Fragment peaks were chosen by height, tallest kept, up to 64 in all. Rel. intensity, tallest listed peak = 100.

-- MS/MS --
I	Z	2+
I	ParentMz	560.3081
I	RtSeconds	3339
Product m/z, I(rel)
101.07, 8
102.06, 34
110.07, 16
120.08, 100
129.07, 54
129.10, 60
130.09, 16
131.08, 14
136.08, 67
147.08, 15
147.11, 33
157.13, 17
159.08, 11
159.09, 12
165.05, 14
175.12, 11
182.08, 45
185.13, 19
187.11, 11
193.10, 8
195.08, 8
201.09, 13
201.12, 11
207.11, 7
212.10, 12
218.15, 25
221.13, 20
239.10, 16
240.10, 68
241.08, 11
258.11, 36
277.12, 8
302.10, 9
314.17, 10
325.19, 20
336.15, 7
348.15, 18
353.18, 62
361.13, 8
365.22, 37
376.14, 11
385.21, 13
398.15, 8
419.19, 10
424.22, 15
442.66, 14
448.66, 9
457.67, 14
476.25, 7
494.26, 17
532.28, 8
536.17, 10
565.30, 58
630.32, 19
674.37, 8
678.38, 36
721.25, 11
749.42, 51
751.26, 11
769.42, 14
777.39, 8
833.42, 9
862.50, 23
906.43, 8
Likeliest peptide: EQLAIAEFAK 99%
Modifications: none; Precursor mass error: +4.0 ppm; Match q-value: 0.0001; Order not shown by the fragments: E1-Q2
Peaks accounted for: {"147.11": "y_1", "218.15": "y_2", "365.22": "y_3", "494.26": "y_4", "565.30": "y_5", "678.38": "y_6", "749.42": "y_7", "862.50": "y_8", "258.11": "b_2", "129.10": "y_1-H2O", "130.09": "y_1-NH3", "201.12": "y_2-NH3", "476.25": "y_4-H2O", "240.10": "b_2-H2O", "241.08": "b_2-NH3", "353.18": "b_3-H2O", "424.22": "b_4-H2O", "102.06": "a_1", "157.13": "int LA-CO", "185.13": "int LA", "201.09": "int AE", "277.12": "int EF", "314.17": "int IAE", "348.15": "int AEF", "385.21": "int AIAE", "419.19": "int AEFA", "101.07": "imm(Q)", "120.08": "imm(F)"}

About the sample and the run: The origin of the sample is Drosophila melanogaster. Digestion of the proteins employed trypsin. The spectra come from Q Exactive, and fragmentation was by HCD.